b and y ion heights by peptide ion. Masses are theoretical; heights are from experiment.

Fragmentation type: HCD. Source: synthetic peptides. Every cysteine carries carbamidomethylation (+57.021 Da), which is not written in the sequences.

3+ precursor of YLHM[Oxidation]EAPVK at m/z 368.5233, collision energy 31
147.113	100	y1
172.121	17	y3^2
246.181	33	y2
281.128	10	b4^2
343.234	73	y3
345.649	16	b5^2
414.208	94	y7^2
414.214	94	b3
414.271	19	y4
429.694	8	b7^2
470.750	30	y8^2
479.229	10	b8^2
543.314	15	y5
561.249	14	b4
761.329	13	b6

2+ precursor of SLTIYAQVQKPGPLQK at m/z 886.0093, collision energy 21
147.113	6	y1
201.123	5	b2
275.171	7	y2
302.171	15	b3
415.255	13	b4
485.308	6	y4
561.835	3	y10^2
578.318	10	b5
597.354	10	y11^2
639.382	100	y6
649.356	11	b6
678.885	30	y12^2
735.427	19	y13^2
767.477	34	y7
777.414	17	b7
785.951	36	y14^2
812.956	9	b15^2
876.483	34	b8
895.536	41	y8
994.604	29	y9
1004.541	16	b9
1122.663	24	y10
1132.636	22	b10
1193.700	31	y11
1286.710	3	b12
1356.763	24	y12
1469.848	4	y13
1496.847	3	b14

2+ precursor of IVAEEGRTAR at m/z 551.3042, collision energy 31
175.119	93	y1
213.160	92	b2
280.667	77	y5^2
345.188	44	y6^2
445.228	31	y8^2
494.762	100	y9^2
818.411	22	y7
889.449	48	y8
927.489	83	b9

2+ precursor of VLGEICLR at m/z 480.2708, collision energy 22
175.119	2	y1
213.160	32	b2
270.181	3	b3
281.163	1	y4^2
288.203	1	y2
374.195	1	y6^2
399.224	4	b4
430.737	12	y7^2
448.234	6	y3
512.308	1	b5
561.318	11	y4
672.339	1	b6
690.360	5	y5
747.382	100	y6
785.423	3	b7
860.466	10	y7

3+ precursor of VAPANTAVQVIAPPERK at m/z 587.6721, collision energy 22
147.113	1	y1
171.113	32	b2
265.158	1	y4^2
268.166	1	b3
303.214	1	y2
313.685	6	y5^2
339.203	1	b4
349.203	3	y6^2
405.745	3	y7^2
453.246	1	b5
455.279	1	y8^2
519.309	1	y9^2
529.309	1	y4
554.293	2	b6
568.843	2	y10^2
604.362	2	y11^2
625.330	1	b7
626.362	21	y5
654.885	3	y12^2
697.399	9	y6
711.907	12	y13^2
724.399	1	b8
747.425	8	y14^2
795.952	100	y15^2
810.483	4	y7
831.470	5	y16^2
852.457	1	b9
909.552	1	y8
951.526	1	b10
1037.610	1	y9
1136.679	1	y10

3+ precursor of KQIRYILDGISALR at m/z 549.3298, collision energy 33
175.119	35	y1
223.640	3	y4^2
257.161	5	b2
263.677	2	b4^2
280.182	2	y5^2
288.203	10	y2
345.208	7	b5^2
359.240	13	y3
370.245	3	b3
401.750	25	b6^2
422.748	1	y8^2
446.272	100	y4
458.292	14	b7^2
515.806	16	b8^2
526.346	3	b4
544.317	21	b9^2
559.356	12	y5
600.859	3	b10^2
616.378	69	y6
638.872	9	y11^2
644.375	3	b11^2
689.409	5	b5
695.414	51	y12^2
731.405	59	y7
759.444	89	y13^2
802.493	11	b6
844.489	18	y8
915.577	4	b7
957.573	2	y9
1030.604	3	b8
1087.626	8	b9
1120.636	2	y10

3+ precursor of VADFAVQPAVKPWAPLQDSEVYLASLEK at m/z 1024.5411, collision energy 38
147.113	24	y1
171.113	47	b2
276.155	20	y2
286.140	100	b3
389.239	12	y3
412.232	6	y7^2
433.208	44	b4
476.271	53	y4
504.245	71	b5
547.309	39	y5
603.314	14	b6
660.393	22	y6
731.372	9	b7
796.414	5	y14^2
823.456	30	y7
922.524	21	y8
1138.599	13	y10
1253.626	10	y11
1381.685	9	y12
1591.821	18	y14
1662.859	6	y15
1945.991	5	y17

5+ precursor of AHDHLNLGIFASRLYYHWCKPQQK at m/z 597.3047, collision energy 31
147.113	18	y1
209.103	26	b2
231.098	10	b4^2
275.171	7	y2
287.640	14	b5^2
324.130	14	b3
344.662	100	b6^2
394.708	3	y6^2
401.204	23	b7^2
403.230	2	y3
429.714	23	b8^2
461.189	63	b4
478.253	3	b13^3
486.257	8	b9^2
487.747	23	y7^2
500.283	34	y4
515.948	2	b14^3
556.277	11	y8^2
574.273	16	b5
622.314	15	y14^3
628.378	11	y5
670.343	7	b17^3
671.337	56	y15^3
688.316	30	b6
709.031	24	y16^3
728.039	85	y17^3
732.369	5	b18^3
765.733	31	y18^3
773.418	8	b14^2
788.408	22	y6
801.400	5	b7
803.748	18	y19^3
841.442	9	y20^3
854.950	7	b15^2
858.422	8	b8
932.967	7	y14^2
936.481	12	b16^2
974.488	13	y7
1006.502	13	y15^2
1091.554	6	y17^2

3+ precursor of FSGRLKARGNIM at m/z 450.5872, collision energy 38
150.058	33	y1
224.619	1	b4^2
235.108	3	b2
263.142	3	y2
380.727	1	b7^2
448.230	2	b4
451.766	1	y8^2
458.777	4	b8^2
487.288	4	b9^2
529.816	2	y9^2
544.310	100	b10^2
558.327	22	y10^2
561.314	1	b5
590.308	1	y5
600.852	2	b11^2
601.843	95	y11^2
661.345	5	y6
689.409	1	b6
760.446	1	b7
789.440	4	y7
902.524	4	y8
1087.612	1	b10

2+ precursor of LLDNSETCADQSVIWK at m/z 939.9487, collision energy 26
147.113	19	y1
227.175	22	b2
333.192	80	y2
342.202	17	b3
446.276	56	y3
456.245	12	b4
543.277	15	b5
545.345	12	y4
604.292	2	y10^2
632.377	21	y5
672.320	10	b6
712.330	3	y12^2
760.435	21	y6
769.351	4	y13^2
773.368	6	b7
826.865	8	y14^2
875.462	36	y7
883.407	10	y15^2
933.398	3	b8
946.499	46	y8
1004.435	6	b9
1106.530	71	y9
1119.462	8	b10
1207.578	100	y10
1247.521	4	b11
1334.553	3	b12
1336.620	44	y11
1423.652	41	y12
1433.621	8	b13
1537.695	18	y13
1546.705	8	b14
1652.722	32	y14
1732.785	2	b15

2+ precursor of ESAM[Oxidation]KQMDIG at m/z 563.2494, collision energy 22
189.123	55	y2
304.150	12	y3
455.212	12	y8^2
469.191	70	b8^2
525.733	65	b9^2
822.348	11	b7
909.417	11	y8
937.375	100	b8

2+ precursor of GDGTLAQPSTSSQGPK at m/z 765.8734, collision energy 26
331.125	7	b4
515.246	14	b6
643.305	20	b7
888.442	100	y9
1016.501	19	y10
1087.538	21	y11
1200.622	10	y12